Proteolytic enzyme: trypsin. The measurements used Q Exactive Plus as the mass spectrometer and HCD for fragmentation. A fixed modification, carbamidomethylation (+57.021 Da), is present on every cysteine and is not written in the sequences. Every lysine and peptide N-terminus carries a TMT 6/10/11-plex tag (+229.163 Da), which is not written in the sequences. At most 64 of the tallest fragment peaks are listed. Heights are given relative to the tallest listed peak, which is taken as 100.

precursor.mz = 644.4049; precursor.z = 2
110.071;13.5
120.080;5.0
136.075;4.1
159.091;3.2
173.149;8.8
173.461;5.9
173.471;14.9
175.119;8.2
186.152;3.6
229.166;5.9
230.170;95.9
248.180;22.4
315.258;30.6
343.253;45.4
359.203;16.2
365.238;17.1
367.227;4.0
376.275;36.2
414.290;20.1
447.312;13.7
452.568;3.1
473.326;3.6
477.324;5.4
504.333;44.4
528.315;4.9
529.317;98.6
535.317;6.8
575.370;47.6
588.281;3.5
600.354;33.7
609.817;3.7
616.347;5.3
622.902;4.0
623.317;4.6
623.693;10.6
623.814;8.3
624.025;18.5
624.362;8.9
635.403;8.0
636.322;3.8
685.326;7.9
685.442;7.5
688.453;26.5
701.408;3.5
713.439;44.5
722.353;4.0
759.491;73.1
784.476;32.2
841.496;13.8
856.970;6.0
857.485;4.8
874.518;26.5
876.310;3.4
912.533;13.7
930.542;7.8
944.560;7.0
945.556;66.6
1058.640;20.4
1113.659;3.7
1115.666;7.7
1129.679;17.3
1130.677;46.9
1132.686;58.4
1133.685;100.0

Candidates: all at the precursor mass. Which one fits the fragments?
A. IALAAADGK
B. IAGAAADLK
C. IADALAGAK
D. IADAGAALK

Pick C, IADALAGAK.

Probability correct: 0.99
Matched peaks: 376.275 y1, 447.312 y2, 504.333 y3, 575.370 y4, 688.453 y5, 759.491 y6, 874.518 y7, 945.556 y8, 343.253 b1, 414.290 b2, 529.317 b3, 600.354 b4, 713.439 b5, 784.476 b6, 841.496 b7, 912.533 b8, 857.485 y7-NH3, 315.258 a1, 685.442 a5, 635.403 precursor-H2O++, 230.170 whole tag